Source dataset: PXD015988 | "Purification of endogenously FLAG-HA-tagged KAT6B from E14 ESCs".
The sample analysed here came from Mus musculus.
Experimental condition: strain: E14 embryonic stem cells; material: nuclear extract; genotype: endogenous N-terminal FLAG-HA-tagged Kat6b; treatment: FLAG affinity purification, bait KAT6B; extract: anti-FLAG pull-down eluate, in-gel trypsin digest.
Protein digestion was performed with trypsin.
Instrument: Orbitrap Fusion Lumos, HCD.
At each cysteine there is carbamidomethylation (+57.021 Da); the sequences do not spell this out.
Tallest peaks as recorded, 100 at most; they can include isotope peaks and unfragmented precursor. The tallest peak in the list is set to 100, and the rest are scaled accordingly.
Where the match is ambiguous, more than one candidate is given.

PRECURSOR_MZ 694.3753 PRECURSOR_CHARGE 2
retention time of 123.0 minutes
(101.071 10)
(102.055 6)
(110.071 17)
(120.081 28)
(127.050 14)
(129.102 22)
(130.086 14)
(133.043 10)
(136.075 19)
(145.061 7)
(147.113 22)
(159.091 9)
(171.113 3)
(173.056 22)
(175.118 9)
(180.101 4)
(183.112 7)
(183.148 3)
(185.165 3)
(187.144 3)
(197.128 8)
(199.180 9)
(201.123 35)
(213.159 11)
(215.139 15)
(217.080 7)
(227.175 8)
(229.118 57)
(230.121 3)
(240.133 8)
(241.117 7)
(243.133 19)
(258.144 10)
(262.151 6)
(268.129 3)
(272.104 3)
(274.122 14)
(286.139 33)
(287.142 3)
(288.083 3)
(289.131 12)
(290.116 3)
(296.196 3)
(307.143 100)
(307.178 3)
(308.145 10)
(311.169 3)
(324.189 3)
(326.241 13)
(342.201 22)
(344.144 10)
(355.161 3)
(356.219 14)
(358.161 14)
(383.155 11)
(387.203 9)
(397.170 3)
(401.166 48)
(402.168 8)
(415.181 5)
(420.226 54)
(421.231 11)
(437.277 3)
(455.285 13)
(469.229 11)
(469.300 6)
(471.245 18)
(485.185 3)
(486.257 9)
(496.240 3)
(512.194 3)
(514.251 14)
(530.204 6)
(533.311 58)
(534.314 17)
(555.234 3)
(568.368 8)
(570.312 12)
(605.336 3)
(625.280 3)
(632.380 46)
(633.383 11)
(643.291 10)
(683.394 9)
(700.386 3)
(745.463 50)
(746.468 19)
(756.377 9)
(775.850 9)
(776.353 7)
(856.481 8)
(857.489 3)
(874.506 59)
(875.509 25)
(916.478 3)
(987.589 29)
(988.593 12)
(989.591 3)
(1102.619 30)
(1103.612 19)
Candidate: GDLDLELVLLCK
Estimated probability: 0.99
Modifications: only the fixed ones; Calculated monoisotopic mass: 1386.7429 Da; Precursor error: -4.9 ppm; Bonds covered: 10 of 11; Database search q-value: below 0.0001; From protein: Interleukin enhancer-binding factor 3 (Ilf3, Q9Z1X4); Species: Mus musculus
Peak labels: 102.055 E immonium, 129.102 y1-H2O, 130.086 y1-NH3, 133.043 C(cam) immonium, 145.061 a2, 147.113 y1, 173.056 b2, 185.165 int LV-CO, 199.180 int LL-CO, 201.123 int DL-CO, 213.159 int LV, 215.139 int LE-CO, 227.175 int LL, 229.118 int DL, 230.121 int DL 13C, 243.133 int LE, 258.144 a3, 268.129 b3-H2O, 274.122 int LC, 286.139 b3, 287.142 b3 13C, 289.131 y2-H2O, 290.116 y2-NH3, 307.143 y2, 308.145 y2 13C, 326.241 int LVL, 342.201 int LDL, 344.144 int DLD, 356.219 int LEL, 358.161 int DLE, 383.155 b4-H2O, 387.203 int LLC, 401.166 b4, 402.168 b4 13C, 420.226 y3, 421.231 y3 13C, 455.285 int LELV, 471.245 int LDLE, 486.257 a5, 496.240 b5-H2O, 514.251 b5, 533.311 y4, 534.314 y4 13C, 625.280 b6-H2O, 632.380 y5, 633.383 y5 13C, 643.291 b6, 745.463 y6, 746.468 y6 13C, 756.377 b7, 874.506 y7, 875.509 y7 13C, 987.589 y8, 988.593 y8 13C, 989.591 y8 13C2, 1102.619 y9